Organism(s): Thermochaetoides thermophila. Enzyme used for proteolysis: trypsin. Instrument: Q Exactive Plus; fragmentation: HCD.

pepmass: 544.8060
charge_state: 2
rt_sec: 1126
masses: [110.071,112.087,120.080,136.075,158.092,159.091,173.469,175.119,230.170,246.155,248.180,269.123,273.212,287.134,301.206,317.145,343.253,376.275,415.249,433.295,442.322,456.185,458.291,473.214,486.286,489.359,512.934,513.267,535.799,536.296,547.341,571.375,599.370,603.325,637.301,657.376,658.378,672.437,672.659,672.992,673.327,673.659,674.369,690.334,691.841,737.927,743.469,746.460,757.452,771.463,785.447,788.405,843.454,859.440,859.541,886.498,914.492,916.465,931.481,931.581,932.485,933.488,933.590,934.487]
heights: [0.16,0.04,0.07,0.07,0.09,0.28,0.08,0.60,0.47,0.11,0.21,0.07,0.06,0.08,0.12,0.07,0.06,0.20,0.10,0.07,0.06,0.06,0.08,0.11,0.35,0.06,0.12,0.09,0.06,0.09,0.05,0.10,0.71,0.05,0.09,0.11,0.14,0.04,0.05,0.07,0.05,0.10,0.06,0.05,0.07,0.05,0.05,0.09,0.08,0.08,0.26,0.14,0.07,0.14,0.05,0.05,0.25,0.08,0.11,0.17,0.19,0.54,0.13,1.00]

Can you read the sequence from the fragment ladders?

At charge 2+, a precursor m/z of 544.8060 gives a neutral mass of 1087.597 Da.

The y series goes from the C-terminus, and its starting value is water plus a proton (19.018):
y1 175.119: +156.101 = R
y? 603.325: +428.206 = a gap (residues unknown)
y? 788.405: +185.080 = possibly A + N, or G + Q (order not shown)
Taking the last y ion from MH+ leaves 300.20 = A with the terminal +229.16

b-ion series, N-terminus onward, starting at 1.007 (a proton):
b1 301.206: +300.199 = A with the terminal +229.16
b2 415.249: +114.043 = N
b3 486.286: +71.037 = A
b4 599.370: +113.084 = L/I
b5 785.447: +186.077 = W
b6 914.492: +129.045 = E
Step from the final b ion to the whole peptide (MH+ - H2O): 156.10 = R

Match: [TMT6plex]-ANALWER, calculated mass 1087.598 Da. The mass differences alone cannot distinguish L from I.

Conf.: very high
Fragment assignments: 112.087 = imm(R-NH3), 158.092 = y1-NH3, 159.091 = imm(W), 175.119 = y1, 230.170 = intact tag, 273.212 = a1, 287.134 = y2-NH3, 301.206 = b1, 415.249 = b2, 458.291 = a3, 473.214 = y3-NH3, 486.286 = b3, 535.799 = precursor-H2O++, 536.296 = precursor-NH3++, 571.375 = a4, 599.370 = b4, 603.325 = y4, 757.452 = a5, 785.447 = b5, 788.405 = y6, 886.498 = a6, 914.492 = b6